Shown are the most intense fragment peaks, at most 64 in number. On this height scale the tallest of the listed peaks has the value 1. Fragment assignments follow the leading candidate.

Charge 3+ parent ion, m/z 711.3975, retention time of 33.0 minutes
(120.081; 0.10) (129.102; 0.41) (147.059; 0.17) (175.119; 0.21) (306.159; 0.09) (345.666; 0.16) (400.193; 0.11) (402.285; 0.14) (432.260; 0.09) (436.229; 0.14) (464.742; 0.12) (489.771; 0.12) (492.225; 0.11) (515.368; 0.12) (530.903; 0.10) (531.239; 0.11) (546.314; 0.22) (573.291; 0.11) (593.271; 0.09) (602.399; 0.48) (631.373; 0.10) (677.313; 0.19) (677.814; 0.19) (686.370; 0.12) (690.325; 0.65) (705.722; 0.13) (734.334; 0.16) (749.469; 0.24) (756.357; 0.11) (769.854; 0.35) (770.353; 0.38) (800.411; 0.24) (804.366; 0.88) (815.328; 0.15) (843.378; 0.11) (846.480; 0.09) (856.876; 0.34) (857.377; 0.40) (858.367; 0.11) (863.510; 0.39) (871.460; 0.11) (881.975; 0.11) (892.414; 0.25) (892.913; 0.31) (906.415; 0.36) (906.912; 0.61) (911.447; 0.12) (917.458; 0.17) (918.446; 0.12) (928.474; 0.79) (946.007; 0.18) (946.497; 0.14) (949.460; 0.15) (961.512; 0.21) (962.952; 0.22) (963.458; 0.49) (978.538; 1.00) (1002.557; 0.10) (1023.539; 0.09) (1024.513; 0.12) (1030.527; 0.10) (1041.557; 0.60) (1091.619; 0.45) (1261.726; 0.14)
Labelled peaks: 120.081 is Imm-F, 175.119 is y1, 402.285 is y3, 432.260 is y7^2, 436.229 is b8^2, 464.742 is b9^2, 489.771 is y8^2, 515.368 is y4, 546.314 is y9^2, 573.291 is b5, 602.399 is y5, 631.373 is y11^2, 686.370 is b6, 705.722 is precursor-NH3^3, 749.469 is y6, 800.411 is b7, 846.480 is y7-NH3, 863.510 is y7, 871.460 is b8, 911.447 is b9-NH3, 928.474 is b9, 946.007 is y17^2, 961.512 is y8-NH3, 978.538 is y8, 1002.557 is y18^2, 1023.539 is b10-H2O, 1041.557 is b10, 1091.619 is y9, 1261.726 is y11
First choice: KLESDLNAGLIDNFSIVKR (confidence 99%)
Modified residues: none; Theoretical neutral mass: 2131.1637 Da; Precursor mass error: +3.3 ppm; Share of listed intensity explained: 45%; Bond coverage: 15 of 18

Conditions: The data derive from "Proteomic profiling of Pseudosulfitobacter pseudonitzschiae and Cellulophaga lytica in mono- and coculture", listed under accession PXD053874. The study's record names Cellulophaga lytica and Pseudosulfitobacter pseudonitzschiae. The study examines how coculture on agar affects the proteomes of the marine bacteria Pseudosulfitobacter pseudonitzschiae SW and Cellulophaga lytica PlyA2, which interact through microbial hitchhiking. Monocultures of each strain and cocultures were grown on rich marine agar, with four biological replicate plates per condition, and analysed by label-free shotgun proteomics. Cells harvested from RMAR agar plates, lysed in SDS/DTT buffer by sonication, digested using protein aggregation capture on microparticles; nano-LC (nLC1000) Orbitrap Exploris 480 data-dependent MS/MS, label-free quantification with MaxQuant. Conditions of this sample: material: cells from agar colonies; medium: RMAR agar (1.2% agar). The sample was digested using trypsin. How were the spectra acquired? On Orbitrap Exploris 480, using HCD.